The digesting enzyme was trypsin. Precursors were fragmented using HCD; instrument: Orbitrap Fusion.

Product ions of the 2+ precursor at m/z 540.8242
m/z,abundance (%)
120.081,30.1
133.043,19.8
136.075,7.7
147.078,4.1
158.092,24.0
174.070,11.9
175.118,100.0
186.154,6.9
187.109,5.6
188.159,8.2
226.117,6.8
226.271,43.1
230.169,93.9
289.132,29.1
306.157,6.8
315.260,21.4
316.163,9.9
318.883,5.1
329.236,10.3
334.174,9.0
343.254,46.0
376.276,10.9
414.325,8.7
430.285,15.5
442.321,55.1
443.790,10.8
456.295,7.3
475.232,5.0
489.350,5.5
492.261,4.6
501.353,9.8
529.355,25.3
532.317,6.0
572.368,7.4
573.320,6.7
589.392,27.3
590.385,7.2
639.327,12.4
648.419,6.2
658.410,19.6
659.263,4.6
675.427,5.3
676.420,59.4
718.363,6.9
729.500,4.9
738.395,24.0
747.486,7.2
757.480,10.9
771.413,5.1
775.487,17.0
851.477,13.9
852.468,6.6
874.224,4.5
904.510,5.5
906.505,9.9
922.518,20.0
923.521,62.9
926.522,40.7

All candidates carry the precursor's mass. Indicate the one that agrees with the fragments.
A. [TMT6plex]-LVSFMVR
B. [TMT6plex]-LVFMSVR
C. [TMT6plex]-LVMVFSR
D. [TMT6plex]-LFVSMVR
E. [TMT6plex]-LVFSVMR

E - [TMT6plex]-LVFSVMR. Series b and y, matched ions: 7 for A, 7 for B, 5 for C, 6 for D and 10 for E.

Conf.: 99%
Annotation:
* 120.081 = immonium F
* 158.092 = y(1)-NH3
* 175.118 = y(1)
* 187.109 = int(SV)
* 230.169 = whole tag
* 289.132 = y(2)-NH3
* 306.157 = y(2)
* 315.260 = a(1)
* 316.163 = int(VFS-H2O)
* 334.174 = int(VFS)
* 343.254 = b(1)
* 414.325 = a(2)
* 442.321 = b(2)
* 475.232 = y(4)-NH3
* 492.261 = y(4)
* 589.392 = b(3)
* 639.327 = y(5)
* 658.410 = b(4)-H2O
* 676.420 = b(4)
* 738.395 = y(6)
* 757.480 = b(5)-H2O
* 775.487 = b(5)